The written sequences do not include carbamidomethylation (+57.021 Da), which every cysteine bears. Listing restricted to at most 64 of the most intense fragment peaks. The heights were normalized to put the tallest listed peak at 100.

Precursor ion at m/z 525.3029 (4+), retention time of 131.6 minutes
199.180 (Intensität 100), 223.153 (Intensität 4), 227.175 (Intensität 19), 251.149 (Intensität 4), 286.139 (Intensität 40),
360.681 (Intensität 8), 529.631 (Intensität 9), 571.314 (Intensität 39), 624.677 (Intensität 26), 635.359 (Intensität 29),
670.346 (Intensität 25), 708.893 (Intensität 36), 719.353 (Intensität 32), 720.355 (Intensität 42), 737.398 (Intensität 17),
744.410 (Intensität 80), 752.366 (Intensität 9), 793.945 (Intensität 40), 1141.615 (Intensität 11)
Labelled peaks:
- 199.180: a2+
- 223.153: int HI-CO
- 227.175: b2+
- 251.149: int HI
- 286.139: int ADV
- 529.631: y14+++
- 571.314: y10++
- 624.677: y17+++
- 635.359: y11++
- 708.893: y12++
- 737.398: y6+
- 744.410: y13++
- 793.945: y14++
- 1141.615: y10+
Interpretation: LIADVVAFKGPHINHLTPR
Conf.: 90%
Molecular formula: C97H156N28O24
Intensity explained: 80%
Bond coverage: 7 of 18
From protein: 2-oxoadipate dioxygenase/decarboxylase (hglS, Q88CC1)
Residues: 212-230
Species: Pseudomonas putida
Order not shown by the fragments: A3-V5, G10-I13, N14-R19

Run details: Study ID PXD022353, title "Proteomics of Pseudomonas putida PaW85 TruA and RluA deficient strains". Derived from Pseudomonas putida KT2440. The sample: strain: PaW85 (KT2440 isogenic); material: whole cells; genotype: rluA deletion; medium: M9 glucose + casamino acids; time: mid-log phase. The protease used was trypsin. Mass spectrometer: LTQ Orbitrap XL.